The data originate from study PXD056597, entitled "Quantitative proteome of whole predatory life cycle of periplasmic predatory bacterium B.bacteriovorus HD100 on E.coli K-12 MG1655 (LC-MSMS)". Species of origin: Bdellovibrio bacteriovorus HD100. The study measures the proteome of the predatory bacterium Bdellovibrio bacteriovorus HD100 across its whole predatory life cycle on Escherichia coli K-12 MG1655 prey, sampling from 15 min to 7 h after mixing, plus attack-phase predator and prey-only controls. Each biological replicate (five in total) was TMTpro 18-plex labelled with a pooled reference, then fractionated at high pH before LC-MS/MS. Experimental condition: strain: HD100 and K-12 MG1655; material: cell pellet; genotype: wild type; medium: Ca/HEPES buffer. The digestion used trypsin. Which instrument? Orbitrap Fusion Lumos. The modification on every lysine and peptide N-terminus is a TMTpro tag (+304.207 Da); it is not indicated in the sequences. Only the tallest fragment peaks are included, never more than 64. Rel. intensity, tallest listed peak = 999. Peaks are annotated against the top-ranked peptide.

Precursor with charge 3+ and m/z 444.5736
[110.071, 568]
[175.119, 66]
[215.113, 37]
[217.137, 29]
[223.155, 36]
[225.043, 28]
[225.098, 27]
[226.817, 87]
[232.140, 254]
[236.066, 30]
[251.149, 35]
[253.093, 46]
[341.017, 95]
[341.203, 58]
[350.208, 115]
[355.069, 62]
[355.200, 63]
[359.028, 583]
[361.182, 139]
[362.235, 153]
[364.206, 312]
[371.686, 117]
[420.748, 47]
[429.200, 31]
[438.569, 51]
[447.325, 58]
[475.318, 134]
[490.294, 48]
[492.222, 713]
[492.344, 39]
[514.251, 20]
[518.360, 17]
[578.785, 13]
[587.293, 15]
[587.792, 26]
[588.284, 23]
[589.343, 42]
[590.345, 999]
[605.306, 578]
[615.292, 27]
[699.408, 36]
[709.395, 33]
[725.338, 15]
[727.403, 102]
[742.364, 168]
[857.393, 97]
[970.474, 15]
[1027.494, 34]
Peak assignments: 175.119 (y1) | 232.140 (y2) | 361.182 (y3) | 492.222 (y4) | 605.306 (y5) | 742.364 (y6) | 371.686 (y6^2) | 857.393 (y7) | 429.200 (y7^2) | 970.474 (y8) | 362.235 (b1) | 475.318 (b2) | 590.345 (b3) | 727.403 (b4) | 364.206 (b4^2) | 420.748 (b5^2) | 215.113 (y2-17) | 587.293 (y5-18) | 588.284 (y5-17) | 725.338 (y6-17) | 709.395 (b4-18) | 355.200 (b4-18^2) | 447.325 (a2) | 699.408 (a4) | 438.569 (precursor-18^3) | 223.155 (internal HL-28) | 225.098 (internal DH-28) | 251.149 (internal HL) | 253.093 (internal DH) | 110.071 (Imm-H)
ID: GIDHLMEGR
Confidence in the match: moderate, 65%
Runners-up: GLDHLMEGR (very low, 35%)
The sequence fits with Ile and with Leu.
Precursor neutral mass: 1330.699 Da